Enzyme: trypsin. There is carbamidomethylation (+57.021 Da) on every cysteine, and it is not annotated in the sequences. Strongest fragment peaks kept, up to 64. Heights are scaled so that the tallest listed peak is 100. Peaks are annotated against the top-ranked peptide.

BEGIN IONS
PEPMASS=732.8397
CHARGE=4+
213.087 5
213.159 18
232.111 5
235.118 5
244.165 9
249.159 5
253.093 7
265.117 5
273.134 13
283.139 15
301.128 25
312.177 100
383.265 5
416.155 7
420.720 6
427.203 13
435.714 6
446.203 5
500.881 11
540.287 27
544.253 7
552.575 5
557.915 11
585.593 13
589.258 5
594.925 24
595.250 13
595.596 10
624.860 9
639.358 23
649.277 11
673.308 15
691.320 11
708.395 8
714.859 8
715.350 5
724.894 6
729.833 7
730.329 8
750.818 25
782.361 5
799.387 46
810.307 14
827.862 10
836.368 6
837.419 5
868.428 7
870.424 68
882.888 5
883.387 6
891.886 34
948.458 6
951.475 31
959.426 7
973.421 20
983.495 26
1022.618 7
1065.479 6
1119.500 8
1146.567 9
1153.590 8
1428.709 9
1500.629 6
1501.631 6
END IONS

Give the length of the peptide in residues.
24 residues in total.

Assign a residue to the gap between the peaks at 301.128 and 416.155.
The gap amounts to 115.027; the matching residue is aspartate (D) at residue mass 115.027.

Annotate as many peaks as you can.
312.177 y2 +HR
427.203 y3 +D
540.287 y4 +I
639.358 y5 +V
799.387 y6 +C
870.424 y7 +A
435.714 y7^2
983.495 y8 +L
1146.567 y9 +Y
1428.709 y12 +PGQ
714.859 y12^2
1119.500 y19^2
301.128 b2 +HY
416.155 b3 +D
544.253 b4 +K
691.320 b5 +F
1500.629 b12
750.818 b12^2
500.881 b12^3
827.862 b14^2 +PG
891.886 b15^2 +Q
594.925 b15^3
973.421 b16^2 +Y
649.277 b16^3
1065.479 b18^2 +LA
782.361 y6-NH3
673.308 b5-H2O
882.888 b15-H2O^2
273.134 a2
213.087 int. DP
213.159 int. VI
253.093 int. HD
283.139 int. PGQ
446.203 int. PGQY
883.387 b15-H2O^2 M+1
1501.631 b12 M+1

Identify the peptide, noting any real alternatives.
HYDKFPCTAQHDPGQYLACVIDHR [high]

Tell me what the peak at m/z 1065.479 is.
For m/z 1065.479, the assignment is b18^2: the first 18 residues (HYDKFPCTAQHDPGQYLA), charge 2+.

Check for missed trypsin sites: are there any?
Missed sites: 1, after K4.

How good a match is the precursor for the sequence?
The theoretical value, m/z 732.8381, yields a relative error of +2.2 ppm.